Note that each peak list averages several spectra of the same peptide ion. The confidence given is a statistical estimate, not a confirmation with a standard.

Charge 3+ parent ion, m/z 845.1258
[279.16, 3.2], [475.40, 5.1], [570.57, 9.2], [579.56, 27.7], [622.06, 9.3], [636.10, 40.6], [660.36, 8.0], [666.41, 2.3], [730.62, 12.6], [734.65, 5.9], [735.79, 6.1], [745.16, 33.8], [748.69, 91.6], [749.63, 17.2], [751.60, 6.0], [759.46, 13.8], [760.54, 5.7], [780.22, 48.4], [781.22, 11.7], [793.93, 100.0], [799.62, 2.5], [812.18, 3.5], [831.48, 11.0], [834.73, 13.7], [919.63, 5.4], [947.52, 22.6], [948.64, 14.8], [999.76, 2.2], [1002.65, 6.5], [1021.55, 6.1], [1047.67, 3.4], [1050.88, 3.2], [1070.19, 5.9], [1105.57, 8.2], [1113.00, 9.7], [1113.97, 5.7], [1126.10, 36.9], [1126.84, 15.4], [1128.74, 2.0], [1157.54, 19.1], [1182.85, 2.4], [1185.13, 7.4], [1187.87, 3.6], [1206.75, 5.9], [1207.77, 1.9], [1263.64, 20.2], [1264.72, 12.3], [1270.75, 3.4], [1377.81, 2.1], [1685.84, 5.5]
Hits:
1. (itraq8)-GINAVC(cam)THLGC(cam)VVPWNK(itraq8) 0.99
Elemental formula: C98[13C]14H181N31[15N]2O29S2
Monoisotopic mass: 2532.3555 Da
Intensity explained: 50%
Cleavages seen: 10 of 16
Marked peaks: 475.40 -> b2+ | 570.57 -> b8-H2O++ or b8-NH3++ | 579.56 -> b8++ | 636.10 -> b9++ | 660.36 -> b4+ | 751.60 -> y3+ | 759.46 -> b5+ | 760.54 -> b5+ iso1 | 793.93 -> b12++ | 831.48 -> y4-NH3+ | 834.73 -> b13-H2O++ or b13-NH3++ | 919.63 -> b6+ | 947.52 -> y5+ | 948.64 -> y5+ iso1 | 1002.65 -> b7-H2O+ | 1157.54 -> b8+ | 1206.75 -> y7+ | 1207.77 -> y7+ iso1 | 1263.64 -> y8+ | 1264.72 -> y8+ iso1 | 1270.75 -> b9+ | 1685.84 -> b13+

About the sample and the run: The sample analysed here came from Arabidopsis thaliana. Fragmentation technique: CID. Fragment m/z values are accurate only to about 0.5.